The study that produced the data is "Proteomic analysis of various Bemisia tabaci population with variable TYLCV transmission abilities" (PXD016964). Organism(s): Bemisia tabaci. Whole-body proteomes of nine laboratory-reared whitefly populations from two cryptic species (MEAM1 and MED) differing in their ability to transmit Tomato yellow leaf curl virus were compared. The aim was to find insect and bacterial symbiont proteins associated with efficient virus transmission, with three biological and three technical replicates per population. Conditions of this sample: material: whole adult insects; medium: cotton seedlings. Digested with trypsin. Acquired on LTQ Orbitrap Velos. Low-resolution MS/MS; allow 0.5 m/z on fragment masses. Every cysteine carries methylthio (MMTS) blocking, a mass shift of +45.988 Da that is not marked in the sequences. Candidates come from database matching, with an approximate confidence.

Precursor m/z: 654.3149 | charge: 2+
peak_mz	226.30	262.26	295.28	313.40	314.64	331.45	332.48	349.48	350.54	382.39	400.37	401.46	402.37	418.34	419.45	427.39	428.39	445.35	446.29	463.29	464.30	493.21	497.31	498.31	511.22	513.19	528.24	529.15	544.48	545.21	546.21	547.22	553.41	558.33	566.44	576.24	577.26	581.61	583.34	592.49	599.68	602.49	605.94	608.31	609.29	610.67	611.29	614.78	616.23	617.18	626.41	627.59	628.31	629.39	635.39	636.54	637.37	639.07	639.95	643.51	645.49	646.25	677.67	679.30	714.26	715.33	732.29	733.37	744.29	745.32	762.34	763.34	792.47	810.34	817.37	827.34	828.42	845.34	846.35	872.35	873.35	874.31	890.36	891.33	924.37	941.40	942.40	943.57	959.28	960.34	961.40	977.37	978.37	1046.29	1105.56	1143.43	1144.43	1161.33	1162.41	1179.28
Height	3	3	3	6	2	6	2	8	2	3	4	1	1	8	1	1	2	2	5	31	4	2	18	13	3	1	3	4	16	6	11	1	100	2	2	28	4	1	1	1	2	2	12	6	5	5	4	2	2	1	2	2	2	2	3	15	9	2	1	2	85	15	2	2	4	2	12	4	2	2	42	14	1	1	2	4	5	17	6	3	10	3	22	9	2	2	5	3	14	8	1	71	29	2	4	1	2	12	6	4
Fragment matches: y_4 at 463.29, y_5 +I at 576.24, y_6 +W at 762.34, y_7 +Q at 890.36, y_8 +S at 977.37, y_9 +K at 1105.56, y_9^2+ at 553.41, b_4 at 418.34, b_5 +Q at 546.21, b_6 +W at 732.29, b_7 +I at 845.34, b_8 +N at 959.28, b_10 +SD at 1161.33, y_5-18 at 558.33, y_7-18 at 872.35, y_7-17 at 873.35, b_5-18 at 528.24, b_5-17 at 529.15, b_6-18 at 714.26, b_7-18 at 827.34, b_7-17 at 828.42, b_8-17 at 942.40, b_10-17 at 1144.43, precursor-18^2+ at 645.49, b_4 13C at 419.45, y_4 13C at 464.30, b_5 13C at 547.22, y_5 13C at 577.26, b_6 13C at 733.37, y_6 13C at 763.34, b_7 13C at 846.35, y_7-17 13C at 874.31, y_7 13C at 891.33, b_8-17 13C at 943.57, b_8 13C at 960.34, y_8 13C at 978.37, b_10 13C at 1162.41
Peptide call: SDKSQWINSDK
Certainty: secure, 99%
PTMs: none | Molecular formula: C55H86N16O21 | Calculated mass: 1306.6153 Da | Intensity explained: 71% | Protein match: Enolase (BEMITA_LOCUS13484, A0A7S5HG60) | Location: 266-276 | Stretches of unproven order: S1-D2, S9-D10